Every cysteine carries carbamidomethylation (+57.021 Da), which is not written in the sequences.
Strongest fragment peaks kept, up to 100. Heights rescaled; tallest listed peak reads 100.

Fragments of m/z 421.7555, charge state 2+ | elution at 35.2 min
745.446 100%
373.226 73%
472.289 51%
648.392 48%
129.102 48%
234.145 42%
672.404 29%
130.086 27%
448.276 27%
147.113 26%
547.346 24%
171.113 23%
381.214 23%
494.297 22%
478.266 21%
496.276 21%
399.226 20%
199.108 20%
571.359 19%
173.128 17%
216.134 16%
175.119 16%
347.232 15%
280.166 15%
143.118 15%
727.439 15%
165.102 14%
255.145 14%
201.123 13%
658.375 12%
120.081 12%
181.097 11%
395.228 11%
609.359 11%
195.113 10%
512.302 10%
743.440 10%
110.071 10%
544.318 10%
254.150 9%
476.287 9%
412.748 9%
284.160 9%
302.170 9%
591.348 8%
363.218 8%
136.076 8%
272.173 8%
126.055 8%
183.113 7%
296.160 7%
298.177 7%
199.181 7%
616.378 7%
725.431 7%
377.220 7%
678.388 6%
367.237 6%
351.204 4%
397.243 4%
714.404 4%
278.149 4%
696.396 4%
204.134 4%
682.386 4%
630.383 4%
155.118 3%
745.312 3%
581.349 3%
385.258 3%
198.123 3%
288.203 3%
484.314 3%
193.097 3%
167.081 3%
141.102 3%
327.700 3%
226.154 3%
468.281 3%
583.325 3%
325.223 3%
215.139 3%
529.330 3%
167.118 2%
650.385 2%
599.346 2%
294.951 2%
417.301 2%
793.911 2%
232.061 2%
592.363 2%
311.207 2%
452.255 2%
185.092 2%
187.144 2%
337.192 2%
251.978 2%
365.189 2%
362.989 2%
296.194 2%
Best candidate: PPTVTISK (prob. 0.90)
PTMs: none
Formula: C38H67N9O12
Calculated monoisotopic mass: 841.4909 Da
Mass error: +6.6 ppm
Matched intensity: 63%
Backbone bonds with an ion: 7 of 7
Organism: Homo sapiens
Residues the ladder does not order: none
Matched peaks: 147.113 y(1) +K | 234.145 y(2) +S | 347.232 y(3) +I | 448.276 y(4) +T | 547.346 y(5) +V | 648.392 y(6) +T | 745.446 y(7) +P | 373.226 y(7)++ | 195.113 b(2) +PP | 296.160 b(3) +T | 395.228 b(4) +V | 496.276 b(5) +T | 609.359 b(6) +I | 696.396 b(7) +S | 129.102 y(1)-H2O | 130.086 y(1)-NH3 | 216.134 y(2)-H2O | 529.330 y(5)-H2O | 630.383 y(6)-H2O | 727.439 y(7)-H2O | 278.149 b(3)-H2O | 377.220 b(4)-H2O | 478.266 b(5)-H2O | 591.348 b(6)-H2O | 678.388 b(7)-H2O | 167.118 a(2) | 468.281 a(5) | 412.748 precursor-H2O++ | 171.113 internal PT-CO | 173.128 internal TV-CO | 181.097 internal PT-H2O | 183.113 internal TV-H2O | 187.144 internal TI-CO | 199.108 internal PT | 201.123 internal TV | 215.139 internal TI | 280.166 internal PTV-H2O | 284.160 internal TVT-H2O | 298.177 internal PTV | 302.170 internal TVT | 399.226 internal PTVT

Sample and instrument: This sample is of Homo sapiens origin. Fragment ions were generated by HCD.